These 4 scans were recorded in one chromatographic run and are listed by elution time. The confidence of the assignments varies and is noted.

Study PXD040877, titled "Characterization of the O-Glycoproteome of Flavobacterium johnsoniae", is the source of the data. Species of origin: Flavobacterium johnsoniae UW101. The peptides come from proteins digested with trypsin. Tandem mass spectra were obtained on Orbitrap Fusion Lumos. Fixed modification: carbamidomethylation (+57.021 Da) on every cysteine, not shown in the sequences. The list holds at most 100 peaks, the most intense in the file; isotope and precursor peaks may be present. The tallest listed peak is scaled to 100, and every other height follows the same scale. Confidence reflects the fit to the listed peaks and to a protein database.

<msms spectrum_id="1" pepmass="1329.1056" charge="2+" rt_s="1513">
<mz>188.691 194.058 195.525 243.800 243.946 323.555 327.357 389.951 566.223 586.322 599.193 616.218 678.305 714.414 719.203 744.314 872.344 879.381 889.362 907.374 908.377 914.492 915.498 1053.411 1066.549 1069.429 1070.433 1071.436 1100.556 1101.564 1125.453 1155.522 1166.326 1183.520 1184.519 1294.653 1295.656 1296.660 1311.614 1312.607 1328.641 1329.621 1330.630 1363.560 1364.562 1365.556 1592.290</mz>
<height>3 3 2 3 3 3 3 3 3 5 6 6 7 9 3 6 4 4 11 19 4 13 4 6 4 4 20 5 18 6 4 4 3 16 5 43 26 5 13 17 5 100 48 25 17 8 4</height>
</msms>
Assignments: no assignments
Peptide call: unknown

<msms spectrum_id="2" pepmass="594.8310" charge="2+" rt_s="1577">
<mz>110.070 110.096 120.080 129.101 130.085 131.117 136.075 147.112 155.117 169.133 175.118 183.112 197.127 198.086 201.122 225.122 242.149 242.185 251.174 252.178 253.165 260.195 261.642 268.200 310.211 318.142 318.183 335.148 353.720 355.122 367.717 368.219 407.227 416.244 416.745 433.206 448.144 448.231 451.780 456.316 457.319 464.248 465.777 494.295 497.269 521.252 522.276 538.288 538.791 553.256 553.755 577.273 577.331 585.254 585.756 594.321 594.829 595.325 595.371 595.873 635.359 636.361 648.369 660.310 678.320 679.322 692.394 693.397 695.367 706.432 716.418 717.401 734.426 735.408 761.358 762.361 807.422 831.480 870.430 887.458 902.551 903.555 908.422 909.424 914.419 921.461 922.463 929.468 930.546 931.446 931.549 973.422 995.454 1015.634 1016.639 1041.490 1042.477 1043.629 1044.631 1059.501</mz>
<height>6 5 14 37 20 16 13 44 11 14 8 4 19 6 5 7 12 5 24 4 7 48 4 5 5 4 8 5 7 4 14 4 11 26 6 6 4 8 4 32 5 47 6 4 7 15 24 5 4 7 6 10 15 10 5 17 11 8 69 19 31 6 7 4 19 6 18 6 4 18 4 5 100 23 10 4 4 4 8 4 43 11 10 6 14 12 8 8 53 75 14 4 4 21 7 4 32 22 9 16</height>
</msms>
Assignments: no assignments
Peptide call: none found
A peptide near this m/z would explain some peaks: IRHDLVPVLK, 2+, precursor 595.37. Ions: y1+ 147.112, y2+ 260.195, y4+ 456.316, b4+ 522.276, b5+ 635.359, b6+ 734.426, b7+ 831.480, b8+ 930.546

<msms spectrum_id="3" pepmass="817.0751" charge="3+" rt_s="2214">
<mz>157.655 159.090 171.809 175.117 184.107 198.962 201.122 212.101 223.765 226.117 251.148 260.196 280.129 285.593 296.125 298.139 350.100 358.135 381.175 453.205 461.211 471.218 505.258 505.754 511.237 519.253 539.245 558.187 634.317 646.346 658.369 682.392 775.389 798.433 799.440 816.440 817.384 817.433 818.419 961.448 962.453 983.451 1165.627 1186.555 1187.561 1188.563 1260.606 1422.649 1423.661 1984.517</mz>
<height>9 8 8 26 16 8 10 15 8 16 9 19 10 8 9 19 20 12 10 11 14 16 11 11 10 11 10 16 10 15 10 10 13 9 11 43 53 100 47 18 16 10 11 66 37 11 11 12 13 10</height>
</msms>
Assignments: y1+ 175.117, y4+ 646.346, y5+ 775.389, y7+ 961.448, y9+ 1186.555, b9++ 519.253, b2-NH3+ 226.117, b8-NH3++ 461.211, int(DHIS) 453.205, Imm-W 159.090, y7+ M+1 962.453, y9+ M+1 1187.561, y9+ M+2 1188.563
Peptide call: NKDQDHISVIIPQGEEWVWR (highly likely)
Mods: none; Source protein: Signal transduction histidine kinase, LytS (Fjoh_4669, A5FAV2)

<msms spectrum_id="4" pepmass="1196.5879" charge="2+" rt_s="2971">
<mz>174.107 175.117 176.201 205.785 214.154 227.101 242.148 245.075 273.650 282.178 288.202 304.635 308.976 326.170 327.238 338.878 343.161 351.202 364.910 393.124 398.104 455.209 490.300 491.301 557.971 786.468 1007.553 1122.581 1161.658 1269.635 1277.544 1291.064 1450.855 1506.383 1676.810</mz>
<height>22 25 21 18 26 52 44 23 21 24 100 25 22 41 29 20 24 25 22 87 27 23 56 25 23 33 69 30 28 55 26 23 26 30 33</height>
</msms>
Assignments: y1+ 175.117, y2+ 288.202, y9+ 1007.553, y10+ 1122.581, y11+ 1269.635, b3+ 242.148, a3+ 214.154
Peptide call: IAGIFSSGFQDFDASYIIGDIR (highly likely)
Mods: none; Source protein: ABC3 transporter permease C-terminal domain-containing protein (Fjoh_0483, A5FMP7)